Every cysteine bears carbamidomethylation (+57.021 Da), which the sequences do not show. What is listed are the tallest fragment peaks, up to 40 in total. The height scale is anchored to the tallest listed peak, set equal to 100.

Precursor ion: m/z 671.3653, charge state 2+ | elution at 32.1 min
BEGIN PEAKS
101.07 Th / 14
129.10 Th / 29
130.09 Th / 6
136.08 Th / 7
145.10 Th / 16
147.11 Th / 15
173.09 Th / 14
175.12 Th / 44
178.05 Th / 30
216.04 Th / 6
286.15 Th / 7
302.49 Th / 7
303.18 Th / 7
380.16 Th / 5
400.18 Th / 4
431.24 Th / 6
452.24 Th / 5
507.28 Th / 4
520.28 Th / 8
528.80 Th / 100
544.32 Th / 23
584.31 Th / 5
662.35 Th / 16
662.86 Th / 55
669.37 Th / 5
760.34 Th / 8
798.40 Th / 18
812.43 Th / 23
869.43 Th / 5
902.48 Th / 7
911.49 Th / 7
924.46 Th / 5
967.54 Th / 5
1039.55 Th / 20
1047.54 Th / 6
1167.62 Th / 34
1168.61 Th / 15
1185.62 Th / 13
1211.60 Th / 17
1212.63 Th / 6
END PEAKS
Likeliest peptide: IGDNLRELQQR
Estimated confidence: confident
Other contenders: none
Mods: none
Formula: C55H96N20O19
Monoisotopic mass: 1340.7161 Da
Error: -0.0 ppm
Bonds covered: 7 of 10
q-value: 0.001
Protein: Apolipoprotein A-IV (APOA4, P06727)
Protein positions: 124-134
Species: Homo sapiens
Fragment assignments:
BEGIN PEAKS
101.07 Th / 14 = imm. Q
129.10 Th / 29 = n/a
130.09 Th / 6 = n/a
136.08 Th / 7 = n/a
145.10 Th / 16 = n/a
147.11 Th / 15 = n/a
173.09 Th / 14 = n/a
175.12 Th / 44 = y1
178.05 Th / 30 = n/a
216.04 Th / 6 = n/a
286.15 Th / 7 = y2-NH3
302.49 Th / 7 = n/a
303.18 Th / 7 = y2
380.16 Th / 5 = n/a
400.18 Th / 4 = b4
431.24 Th / 6 = y3
452.24 Th / 5 = n/a
507.28 Th / 4 = n/a
520.28 Th / 8 = b9++
528.80 Th / 100 = y8++
544.32 Th / 23 = y4
584.31 Th / 5 = b10++
662.35 Th / 16 = n/a
662.86 Th / 55 = p-NH3++
669.37 Th / 5 = b6
760.34 Th / 8 = n/a
798.40 Th / 18 = b7
812.43 Th / 23 = y6-NH3
869.43 Th / 5 = n/a
902.48 Th / 7 = n/a
911.49 Th / 7 = b8
924.46 Th / 5 = n/a
967.54 Th / 5 = n/a
1039.55 Th / 20 = b9
1047.54 Th / 6 = n/a
1167.62 Th / 34 = b10
1168.61 Th / 15 = n/a
1185.62 Th / 13 = n/a
1211.60 Th / 17 = y10-NH3
1212.63 Th / 6 = n/a
END PEAKS

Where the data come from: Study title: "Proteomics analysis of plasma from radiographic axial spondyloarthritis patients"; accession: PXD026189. Species: Homo sapiens. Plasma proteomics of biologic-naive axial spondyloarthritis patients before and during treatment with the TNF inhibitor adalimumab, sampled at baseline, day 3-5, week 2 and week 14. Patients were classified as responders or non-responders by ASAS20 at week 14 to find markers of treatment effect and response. The sample: material: depleted plasma; time: baseline; treatment: none (pre-treatment); clinical group: axial spondyloarthritis, responder. Enzyme: trypsin. Note that the instrument was Q Exactive HF.